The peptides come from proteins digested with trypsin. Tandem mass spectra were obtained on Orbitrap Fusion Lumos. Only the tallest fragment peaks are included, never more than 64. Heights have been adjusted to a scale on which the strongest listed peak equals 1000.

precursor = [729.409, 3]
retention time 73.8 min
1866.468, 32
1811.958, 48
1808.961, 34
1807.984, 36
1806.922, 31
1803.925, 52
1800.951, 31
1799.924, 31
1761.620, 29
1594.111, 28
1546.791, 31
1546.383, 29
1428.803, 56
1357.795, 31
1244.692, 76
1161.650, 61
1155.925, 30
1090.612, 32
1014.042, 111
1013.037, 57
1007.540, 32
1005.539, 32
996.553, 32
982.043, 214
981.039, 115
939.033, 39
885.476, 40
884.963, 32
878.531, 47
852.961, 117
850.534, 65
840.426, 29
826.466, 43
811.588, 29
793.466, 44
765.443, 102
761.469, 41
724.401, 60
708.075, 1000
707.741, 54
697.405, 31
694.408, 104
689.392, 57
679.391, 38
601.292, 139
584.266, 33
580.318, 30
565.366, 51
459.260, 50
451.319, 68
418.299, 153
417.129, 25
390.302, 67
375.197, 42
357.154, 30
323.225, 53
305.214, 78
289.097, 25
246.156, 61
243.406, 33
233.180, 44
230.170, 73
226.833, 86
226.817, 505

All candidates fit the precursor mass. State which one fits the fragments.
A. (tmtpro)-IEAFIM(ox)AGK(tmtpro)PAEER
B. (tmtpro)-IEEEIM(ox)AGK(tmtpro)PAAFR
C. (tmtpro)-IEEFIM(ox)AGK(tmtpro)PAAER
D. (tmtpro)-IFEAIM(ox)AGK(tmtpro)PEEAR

D: (tmtpro)-IFEAIM(ox)AGK(tmtpro)PEEAR. Matching the b and y ions to the spectrum gives 8 for A, 2 for B, 3 for C and 12 for D.

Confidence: confident, 99%
Matched peaks:
708.075 precursor-CH4SO+++
418.299 b1+
601.292 y5+
852.961 y13-CH4SO++
694.408 b3+
765.443 b4+
305.214 intact tag
1244.692 y9-CH4SO+
390.302 a1+
850.534 a5+
1161.650 y8+
246.156 y2+
1428.803 y11-CH4SO+
565.366 b2+
878.531 b5+
793.466 b9++
375.197 y3+
584.266 y5-NH3+
884.963 y13++
1090.612 y7+